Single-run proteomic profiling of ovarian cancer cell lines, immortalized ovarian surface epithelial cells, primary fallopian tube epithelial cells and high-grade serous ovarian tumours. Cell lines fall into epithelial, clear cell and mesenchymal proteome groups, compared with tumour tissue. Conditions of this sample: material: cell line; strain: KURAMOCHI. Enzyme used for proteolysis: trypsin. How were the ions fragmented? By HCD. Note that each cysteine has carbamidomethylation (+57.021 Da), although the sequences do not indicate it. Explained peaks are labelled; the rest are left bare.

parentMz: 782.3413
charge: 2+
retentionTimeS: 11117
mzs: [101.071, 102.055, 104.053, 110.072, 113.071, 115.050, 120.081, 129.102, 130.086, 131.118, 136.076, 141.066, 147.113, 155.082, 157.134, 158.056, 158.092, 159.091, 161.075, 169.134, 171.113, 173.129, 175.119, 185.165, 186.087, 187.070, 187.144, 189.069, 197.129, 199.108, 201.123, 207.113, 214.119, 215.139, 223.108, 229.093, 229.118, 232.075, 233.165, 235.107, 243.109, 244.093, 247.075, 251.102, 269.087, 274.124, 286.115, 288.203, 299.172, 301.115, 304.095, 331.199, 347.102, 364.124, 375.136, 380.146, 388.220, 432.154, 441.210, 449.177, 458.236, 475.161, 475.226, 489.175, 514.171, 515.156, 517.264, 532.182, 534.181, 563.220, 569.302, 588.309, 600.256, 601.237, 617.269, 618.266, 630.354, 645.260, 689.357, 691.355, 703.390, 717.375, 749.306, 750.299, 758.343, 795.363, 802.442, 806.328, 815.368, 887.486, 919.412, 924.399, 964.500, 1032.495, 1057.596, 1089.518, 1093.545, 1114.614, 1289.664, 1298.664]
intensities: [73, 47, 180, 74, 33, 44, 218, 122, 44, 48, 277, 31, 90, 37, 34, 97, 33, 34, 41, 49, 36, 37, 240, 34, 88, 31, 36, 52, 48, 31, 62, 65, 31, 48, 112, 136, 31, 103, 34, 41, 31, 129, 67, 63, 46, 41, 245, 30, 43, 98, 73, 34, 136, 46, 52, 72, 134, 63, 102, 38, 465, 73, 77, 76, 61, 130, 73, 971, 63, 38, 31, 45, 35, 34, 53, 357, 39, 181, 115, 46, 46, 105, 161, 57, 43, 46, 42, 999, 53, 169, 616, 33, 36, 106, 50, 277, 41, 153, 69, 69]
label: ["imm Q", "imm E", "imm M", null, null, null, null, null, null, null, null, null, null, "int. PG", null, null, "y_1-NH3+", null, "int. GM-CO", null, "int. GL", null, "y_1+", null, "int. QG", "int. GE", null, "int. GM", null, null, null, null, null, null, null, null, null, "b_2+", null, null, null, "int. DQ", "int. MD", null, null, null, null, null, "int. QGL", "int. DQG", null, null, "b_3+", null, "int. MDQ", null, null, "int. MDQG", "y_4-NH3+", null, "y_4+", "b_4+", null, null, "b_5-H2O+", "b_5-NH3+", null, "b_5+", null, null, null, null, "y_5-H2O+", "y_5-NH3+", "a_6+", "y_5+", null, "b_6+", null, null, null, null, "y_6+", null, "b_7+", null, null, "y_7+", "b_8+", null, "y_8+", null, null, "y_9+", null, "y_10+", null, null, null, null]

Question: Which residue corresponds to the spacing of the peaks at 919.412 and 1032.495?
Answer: Delta = 113.083; match: leucine or isoleucine (L/I) (residue mass 113.084).

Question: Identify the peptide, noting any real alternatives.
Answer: (carb)-GMDQGLLGMCPGER (99%)

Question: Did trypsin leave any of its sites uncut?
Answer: None.